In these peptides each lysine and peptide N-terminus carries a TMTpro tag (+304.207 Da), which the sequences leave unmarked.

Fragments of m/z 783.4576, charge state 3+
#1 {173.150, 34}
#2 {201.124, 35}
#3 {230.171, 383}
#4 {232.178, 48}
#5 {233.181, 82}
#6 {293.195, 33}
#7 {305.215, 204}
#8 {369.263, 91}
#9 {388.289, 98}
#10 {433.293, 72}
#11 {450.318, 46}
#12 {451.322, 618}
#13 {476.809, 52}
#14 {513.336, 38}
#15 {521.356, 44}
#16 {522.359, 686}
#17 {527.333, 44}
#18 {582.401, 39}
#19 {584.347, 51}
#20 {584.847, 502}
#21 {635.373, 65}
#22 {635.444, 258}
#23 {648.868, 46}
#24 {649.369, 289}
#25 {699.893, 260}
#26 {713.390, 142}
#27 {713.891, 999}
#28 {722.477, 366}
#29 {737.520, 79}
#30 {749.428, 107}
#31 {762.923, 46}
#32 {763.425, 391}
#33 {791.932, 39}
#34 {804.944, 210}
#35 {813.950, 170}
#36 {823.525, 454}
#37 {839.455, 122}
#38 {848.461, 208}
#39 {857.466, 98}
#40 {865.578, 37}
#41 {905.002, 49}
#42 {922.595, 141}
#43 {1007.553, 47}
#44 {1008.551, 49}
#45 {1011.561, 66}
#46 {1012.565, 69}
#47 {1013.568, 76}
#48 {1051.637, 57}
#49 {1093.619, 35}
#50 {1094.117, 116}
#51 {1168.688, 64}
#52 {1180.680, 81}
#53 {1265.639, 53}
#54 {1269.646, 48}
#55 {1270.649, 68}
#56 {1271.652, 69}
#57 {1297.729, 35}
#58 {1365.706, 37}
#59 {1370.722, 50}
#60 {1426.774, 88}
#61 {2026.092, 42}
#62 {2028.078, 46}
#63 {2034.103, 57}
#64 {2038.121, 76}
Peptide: KQSTDEEVTSLAK 99%
Mods: only the fixed ones
Theoretical neutral mass: 2347.3416 Da
Mass error: +4.0 ppm
Cleavages seen: 12 of 12
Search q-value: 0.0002
Protein match: Transcription elongation factor A protein 1 (Tcea1, P10711)
Protein positions: 55-67
Precursor neutral mass: 2347.351 Da
What each peak is:
#1 {173.150, 34} [?]
#2 {201.124, 35} [internal-VT]
#3 {230.171, 383} [?]
#4 {232.178, 48} [?]
#5 {233.181, 82} [?]
#6 {293.195, 33} [?]
#7 {305.215, 204} [tag ion]
#8 {369.263, 91} [b(1)^2+]
#9 {388.289, 98} [?]
#10 {433.293, 72} [b(2)^2+]
#11 {450.318, 46} [?]
#12 {451.322, 618} [y(1)]
#13 {476.809, 52} [b(3)^2+]
#14 {513.336, 38} [?]
#15 {521.356, 44} [?]
#16 {522.359, 686} [y(2)]
#17 {527.333, 44} [b(4)^2+]
#18 {582.401, 39} [?]
#19 {584.347, 51} [?]
#20 {584.847, 502} [b(5)^2+]
#21 {635.373, 65} [?]
#22 {635.444, 258} [y(3)]
#23 {648.868, 46} [?]
#24 {649.369, 289} [b(6)^2+]
#25 {699.893, 260} [?]
#26 {713.390, 142} [?]
#27 {713.891, 999} [b(7)^2+]
#28 {722.477, 366} [y(4)]
#29 {737.520, 79} [b(1)]
#30 {749.428, 107} [?]
#31 {762.923, 46} [?]
#32 {763.425, 391} [b(8)^2+]
#33 {791.932, 39} [?]
#34 {804.944, 210} [b(9)-H2O^2+]
#35 {813.950, 170} [b(9)^2+]
#36 {823.525, 454} [y(5)]
#37 {839.455, 122} [?]
#38 {848.461, 208} [b(10)-H2O^2+]
#39 {857.466, 98} [b(10)^2+]
#40 {865.578, 37} [b(2)]
#41 {905.002, 49} [b(11)-H2O^2+]
#42 {922.595, 141} [y(6)]
#43 {1007.553, 47} [?]
#44 {1008.551, 49} [?]
#45 {1011.561, 66} [?]
#46 {1012.565, 69} [?]
#47 {1013.568, 76} [?]
#48 {1051.637, 57} [y(7)]
#49 {1093.619, 35} [?]
#50 {1094.117, 116} [?]
#51 {1168.688, 64} [b(5)]
#52 {1180.680, 81} [y(8)]
#53 {1265.639, 53} [?]
#54 {1269.646, 48} [?]
#55 {1270.649, 68} [?]
#56 {1271.652, 69} [?]
#57 {1297.729, 35} [b(6)]
#58 {1365.706, 37} [?]
#59 {1370.722, 50} [?]
#60 {1426.774, 88} [b(7)]
#61 {2026.092, 42} [?]
#62 {2028.078, 46} [?]
#63 {2034.103, 57} [?]
#64 {2038.121, 76} [?]

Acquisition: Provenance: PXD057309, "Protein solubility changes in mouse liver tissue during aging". The analysed material came from Mus musculus. Conditions of this sample: run type: fraction series; material: liver; fraction: 40. Digested with trypsin. Instrument: Orbitrap Exploris 480, HCD.